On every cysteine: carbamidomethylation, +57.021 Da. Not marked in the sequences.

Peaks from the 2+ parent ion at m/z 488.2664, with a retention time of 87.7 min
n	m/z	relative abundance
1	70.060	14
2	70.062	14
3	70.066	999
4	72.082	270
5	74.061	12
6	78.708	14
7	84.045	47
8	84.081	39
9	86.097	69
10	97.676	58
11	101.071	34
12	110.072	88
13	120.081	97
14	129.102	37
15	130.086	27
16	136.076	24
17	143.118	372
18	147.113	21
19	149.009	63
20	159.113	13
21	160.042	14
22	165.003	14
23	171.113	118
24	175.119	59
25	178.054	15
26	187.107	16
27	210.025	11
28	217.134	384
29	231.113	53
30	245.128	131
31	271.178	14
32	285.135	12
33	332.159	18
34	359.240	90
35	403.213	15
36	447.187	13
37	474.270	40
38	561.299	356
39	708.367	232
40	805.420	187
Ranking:
1) AVPFSDALR	almost certain, 99%
Elemental formula: C44H70N12O13; Monoisotopic mass: 974.5185 Da; Explained intensity: 84%; Bonds covered: 6 of 8; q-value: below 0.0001; Protein's organism: Leishmania tarentolae
Peak assignments: imm. P at 70.066, imm. V at 72.082, imm. L/I at 86.097, imm. F at 120.081, a2 at 143.118, b2 at 171.113, y1 at 175.119, internal PF-CO at 217.134, internal PF at 245.128, y2-NH3 at 271.178, internal PFS at 332.159, y3 at 359.240, y7 2+ at 403.213, internal PFSD at 447.187, y4 at 474.270, y5 at 561.299, y6 at 708.367, y7 at 805.420

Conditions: The study's record names Leishmania tarentolae and Trypanosoma cruzi cruzi. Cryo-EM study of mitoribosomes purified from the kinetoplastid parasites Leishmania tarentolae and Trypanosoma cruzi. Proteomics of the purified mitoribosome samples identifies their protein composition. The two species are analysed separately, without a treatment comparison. Protease for the digest: trypsin. Instrument: Q Exactive (fragmentation by HCD).